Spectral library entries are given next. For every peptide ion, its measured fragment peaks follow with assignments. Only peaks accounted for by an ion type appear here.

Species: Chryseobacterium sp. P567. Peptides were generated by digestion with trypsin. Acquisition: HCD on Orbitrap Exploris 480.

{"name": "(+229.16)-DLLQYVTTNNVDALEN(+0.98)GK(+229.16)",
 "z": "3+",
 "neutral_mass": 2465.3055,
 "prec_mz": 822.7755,
 "MZ": [1391.726,1303.668,1277.690,1189.629,1163.648,1145.635,1075.581,1062.599,1044.590,976.512,961.553,958.500,933.559,862.484,861.485,834.491,790.448,772.442,699.422,677.365,671.428,659.354,571.364,548.323,543.370,458.281,433.296,431.187,430.286,429.207,376.275,345.197,330.140,329.145,328.160,317.145,299.135,230.170,229.093,216.097,215.102,214.118,203.102,201.123,187.071,186.123,185.092,175.107,136.075],
 "I": [3,3,4,4,4,7,9,21,9,55,67,6,6,94,27,11,36,3,100,71,7,10,39,58,3,16,79,5,4,3,18,9,5,4,4,3,3,31,9,6,3,5,3,5,3,4,7,3,55],
 "label": ["b10+","y10+","b9+","y9+","b8+","b8-H2O+","y8+","b7+","b7-H2O+","y7+","b6+","y7-H2O+","a6+","b5+","y6+","a5+","y5+","y5-H2O+","b4+","y4+","a4+","y4-H2O+","b3+","y3+","a3+","b2+","y2+","internal TTNN","a2+","internal TNNV","y1+","b1+","internal TNN","internal NVD","internal NNV","internal TTN","internal TTN-H2O","intact tag","internal NN","internal TN","internal VD","internal NV","internal TT","internal VT","internal DA","internal NV-CO","internal TT-H2O","internal TT-CO","imm(Y)"]}
Conf.: secure, 99%